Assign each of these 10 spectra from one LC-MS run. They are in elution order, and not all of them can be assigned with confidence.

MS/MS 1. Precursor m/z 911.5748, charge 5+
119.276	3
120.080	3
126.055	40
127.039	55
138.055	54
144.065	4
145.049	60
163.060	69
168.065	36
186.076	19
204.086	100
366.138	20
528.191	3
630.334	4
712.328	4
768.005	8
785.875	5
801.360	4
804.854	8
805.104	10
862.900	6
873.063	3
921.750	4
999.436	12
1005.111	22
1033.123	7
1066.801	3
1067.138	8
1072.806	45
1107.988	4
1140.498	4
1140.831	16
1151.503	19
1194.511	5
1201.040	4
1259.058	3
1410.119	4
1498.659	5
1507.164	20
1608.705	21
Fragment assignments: -
Likeliest peptide: no reliable match

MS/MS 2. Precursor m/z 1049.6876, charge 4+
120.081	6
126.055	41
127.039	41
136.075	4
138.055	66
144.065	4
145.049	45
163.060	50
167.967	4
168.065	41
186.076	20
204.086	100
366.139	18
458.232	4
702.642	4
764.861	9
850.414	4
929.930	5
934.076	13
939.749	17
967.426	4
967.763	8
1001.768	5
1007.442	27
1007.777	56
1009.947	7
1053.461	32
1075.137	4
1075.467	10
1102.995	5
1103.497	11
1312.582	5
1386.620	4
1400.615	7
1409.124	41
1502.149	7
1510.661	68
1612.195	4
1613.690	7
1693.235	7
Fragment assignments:
y8²⁺	458.23
y14²⁺	764.86
y17²⁺	929.93
y18²⁺	1009.95
y19²⁺	1053.46
y19³⁺	702.64
y20²⁺	1103.00
HexNAc fragment	138.06
HexNAc fragment	144.07
HexNAc-2H2O	168.07
HexNAc-H2O	186.08
HexNAc	204.09
HexHexNAc	366.14
Y0³⁺	939.75
Y1³⁺	1007.44
Y2³⁺	1075.14
Y0²⁺	1409.12
Y1²⁺	1510.66
Y2²⁺	1612.20
Y3²⁺	1693.24
immonium F	120.08
immonium Y	136.08
Y1³⁺ iso1	1007.78
Y2³⁺ iso1	1075.47
y20²⁺ iso1	1103.50
Likeliest peptide: YSFTN(+1378.48)VSC(+57.02)C(+57.02)GIGSHNAFGC(+57.02)GRPNVR, probability 0.90
Mods: an N-glycan of composition HexNAc2Hex6 on N5, carbamidomethylation on C8, carbamidomethylation on C9 and carbamidomethylation on C19
Mass error: +3.0 ppm
Intensity explained: 70%
Order not shown by the fragments: Y1-N5, C9-I11, G12-F17, G18-R25

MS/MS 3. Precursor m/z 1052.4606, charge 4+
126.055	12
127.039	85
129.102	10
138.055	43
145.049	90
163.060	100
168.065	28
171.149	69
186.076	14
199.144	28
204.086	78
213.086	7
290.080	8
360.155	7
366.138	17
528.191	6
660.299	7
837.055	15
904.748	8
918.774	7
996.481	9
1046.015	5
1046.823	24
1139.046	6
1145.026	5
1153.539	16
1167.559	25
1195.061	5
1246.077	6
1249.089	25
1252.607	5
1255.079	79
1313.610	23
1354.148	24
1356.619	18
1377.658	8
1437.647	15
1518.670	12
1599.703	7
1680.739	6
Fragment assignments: -
Likeliest peptide: no confident match

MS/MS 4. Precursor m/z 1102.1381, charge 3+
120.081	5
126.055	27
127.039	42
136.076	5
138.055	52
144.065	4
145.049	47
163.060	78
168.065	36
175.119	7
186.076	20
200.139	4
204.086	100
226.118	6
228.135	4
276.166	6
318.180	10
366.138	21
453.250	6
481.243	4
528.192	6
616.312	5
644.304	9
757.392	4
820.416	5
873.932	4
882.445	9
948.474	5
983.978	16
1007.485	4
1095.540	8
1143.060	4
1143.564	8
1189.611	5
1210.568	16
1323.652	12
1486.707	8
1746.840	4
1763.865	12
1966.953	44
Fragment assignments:
y1	175.12
y2	276.17
y8	1007.49
b3	318.18
b4	481.24
b5	644.30
b6	757.39
a4	453.25
a5	616.31
HexNAc fragment	138.06
HexNAc fragment	144.07
HexNAc-2H2O	168.07
HexNAc-H2O	186.08
HexNAc	204.09
HexHexNAc	366.14
Hex2HexNAc	528.19
Y0²⁺	882.45
Y1²⁺	983.98
Y0	1763.87
Y1	1966.95
internal NL-CO	200.14
internal NL	228.14
immonium F	120.08
immonium Y	136.08
Likeliest peptide: FGLYYIDFQNN(+1540.53)LTR, probability 0.90
Mods: an N-glycan of composition HexNAc2Hex7 on N11
Mass error: -1.2 ppm
Intensity explained: 58%
Order not shown by the fragments: F1-L3, D7-L12

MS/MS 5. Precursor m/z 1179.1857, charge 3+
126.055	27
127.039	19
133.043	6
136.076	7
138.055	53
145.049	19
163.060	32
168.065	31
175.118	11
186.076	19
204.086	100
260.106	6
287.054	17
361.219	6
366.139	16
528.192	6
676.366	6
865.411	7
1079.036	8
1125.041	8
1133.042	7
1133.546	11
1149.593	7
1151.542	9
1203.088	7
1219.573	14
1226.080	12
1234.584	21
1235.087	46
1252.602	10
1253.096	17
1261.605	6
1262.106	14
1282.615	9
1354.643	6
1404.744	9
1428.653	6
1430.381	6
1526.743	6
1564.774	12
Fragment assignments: -
Likeliest peptide: unidentified

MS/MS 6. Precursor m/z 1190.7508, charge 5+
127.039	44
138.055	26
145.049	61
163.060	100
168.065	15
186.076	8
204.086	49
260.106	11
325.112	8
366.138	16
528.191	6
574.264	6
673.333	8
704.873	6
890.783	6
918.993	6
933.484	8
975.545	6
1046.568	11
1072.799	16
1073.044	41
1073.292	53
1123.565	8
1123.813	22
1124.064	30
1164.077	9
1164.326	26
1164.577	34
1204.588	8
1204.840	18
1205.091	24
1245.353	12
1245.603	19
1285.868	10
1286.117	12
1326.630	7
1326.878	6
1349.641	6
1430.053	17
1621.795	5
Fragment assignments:
b2	260.11
b5	574.26
b6	673.33
b8	933.48
b9	1046.57
b13²⁺	704.87
b17²⁺	918.99
b24³⁺	890.78
HexNAc fragment	138.06
HexNAc-2H2O	168.07
HexNAc-H2O	186.08
HexNAc	204.09
HexHexNAc	366.14
Hex2HexNAc	528.19
Y1⁴⁺	1072.80
Y2⁴⁺	1123.57
Y3⁴⁺	1164.08
Y4⁴⁺	1204.59
Y1³⁺	1430.05
Y1⁴⁺ iso1	1073.04
Y1⁴⁺ iso2	1073.29
Y2⁴⁺ iso1	1123.81
Y2⁴⁺ iso2	1124.06
Y3⁴⁺ iso1	1164.33
Y3⁴⁺ iso2	1164.58
Y4⁴⁺ iso1	1204.84
Y4⁴⁺ iso2	1205.09
Likeliest peptide: VC(+57.02)KGEVFILPAGHPFAILSQDENFVAVGFGIHASN(+1864.63)STR, probability 0.90
Mods: carbamidomethylation on C2 and an N-glycan of composition HexNAc2Hex9 on N35
Mass error: +3.5 ppm
Intensity explained: 62%
Order not shown by the fragments: V1-C2, K3-E5, F7-I8, P10-H13, P14-I17, L18-F24, V25-R38

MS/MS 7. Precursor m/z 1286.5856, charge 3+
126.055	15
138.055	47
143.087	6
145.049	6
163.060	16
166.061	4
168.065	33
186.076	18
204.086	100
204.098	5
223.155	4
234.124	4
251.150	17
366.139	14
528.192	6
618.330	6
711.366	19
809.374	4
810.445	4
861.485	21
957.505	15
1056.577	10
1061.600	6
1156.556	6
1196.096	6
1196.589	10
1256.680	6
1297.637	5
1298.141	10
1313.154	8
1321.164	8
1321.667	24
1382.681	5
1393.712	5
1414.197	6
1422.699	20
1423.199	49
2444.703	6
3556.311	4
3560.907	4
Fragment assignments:
y7	711.37
y8	810.45
y9	957.51
y10	1056.58
y12	1256.68
y22²⁺	1196.10
b2	251.15
b7	809.37
b10	1156.56
a2	223.16
HexNAc fragment	138.06
HexNAc-2H2O	168.07
HexNAc-H2O	186.08
HexNAc	204.09
HexHexNAc	366.14
Hex2HexNAc	528.19
Y0²⁺	1321.16
Y1²⁺	1422.70
y22²⁺ iso1	1196.59
Y0²⁺ iso1	1321.67
Y1²⁺ iso1	1423.20
Likeliest peptide: LHPMAQMSFLN(+1216.42)DSLVFVGFTTSAK, probability 0.90
Mods: an N-glycan of composition HexNAc2Hex5 on N11
Mass error: +1.1 ppm
Intensity explained: 75%
Order not shown by the fragments: L1-H2, P3-M7, S8-L10, N11-D12, S13-L14, G18-K24

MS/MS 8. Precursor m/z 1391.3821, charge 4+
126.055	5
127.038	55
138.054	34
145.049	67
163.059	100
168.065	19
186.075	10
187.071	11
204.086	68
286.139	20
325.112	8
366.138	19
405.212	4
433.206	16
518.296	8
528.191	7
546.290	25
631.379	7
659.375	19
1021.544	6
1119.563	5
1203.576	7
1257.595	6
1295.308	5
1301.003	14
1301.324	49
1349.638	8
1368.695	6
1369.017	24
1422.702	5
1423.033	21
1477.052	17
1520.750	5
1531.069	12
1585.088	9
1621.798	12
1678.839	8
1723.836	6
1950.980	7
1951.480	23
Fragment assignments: -
Likeliest peptide: unknown

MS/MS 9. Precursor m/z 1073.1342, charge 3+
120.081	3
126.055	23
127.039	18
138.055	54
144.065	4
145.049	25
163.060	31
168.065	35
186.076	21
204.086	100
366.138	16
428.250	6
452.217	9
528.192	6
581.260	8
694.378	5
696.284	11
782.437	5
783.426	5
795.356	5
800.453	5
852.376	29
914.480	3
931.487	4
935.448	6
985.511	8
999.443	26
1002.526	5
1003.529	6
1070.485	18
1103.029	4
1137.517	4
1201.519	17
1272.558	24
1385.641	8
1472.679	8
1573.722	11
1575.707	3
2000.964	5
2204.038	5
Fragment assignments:
y4	452.22
y5	581.26
y6	696.28
y7	795.36
y8	852.38
y9	999.44
y10	1070.49
y11	1201.52
y12	1272.56
y13	1385.64
y14	1472.68
y15	1573.72
b4	428.25
b8	800.45
b9	931.49
b10	1002.53
y9-CH4SO	935.45
y11-CH4SO	1137.52
b8-H2O	782.44
b8-NH3	783.43
HexNAc fragment	138.06
HexNAc fragment	144.07
HexNAc-2H2O	168.07
HexNAc-H2O	186.08
HexNAc	204.09
HexHexNAc	366.14
Hex2HexNAc	528.19
Y0	2000.96
Y1	2204.04
immonium F	120.08
b10 iso1	1003.53
Likeliest peptide: SLN(+1216.42)LTSLAMAFGVDEGTM(+15.99)K, probability 0.90
Mods: an N-glycan of composition HexNAc2Hex5 on N3 and oxidation on M18
Mass error: -0.5 ppm
Intensity explained: 80%
Order not shown by the fragments: S1-L4, G16-K19

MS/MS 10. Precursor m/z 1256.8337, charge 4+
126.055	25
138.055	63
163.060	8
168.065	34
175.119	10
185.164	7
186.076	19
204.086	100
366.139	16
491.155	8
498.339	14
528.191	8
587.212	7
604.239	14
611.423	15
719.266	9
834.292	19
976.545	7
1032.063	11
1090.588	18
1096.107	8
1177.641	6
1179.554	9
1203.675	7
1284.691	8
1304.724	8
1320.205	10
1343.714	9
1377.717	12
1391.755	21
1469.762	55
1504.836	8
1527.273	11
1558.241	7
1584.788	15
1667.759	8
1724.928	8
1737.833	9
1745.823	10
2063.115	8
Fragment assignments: -
Likeliest peptide: unassigned

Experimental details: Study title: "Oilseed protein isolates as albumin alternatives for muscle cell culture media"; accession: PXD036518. Experimental condition: organism: Brassica napus; material: rapeseed protein isolate; extract: alkaline extraction, acid precipitation, soluble at pH 7.2, ultrafiltration 3 kDa. Proteolysis was carried out with trypsin. Spectra from Orbitrap Exploris 480, fragmentation method HCD.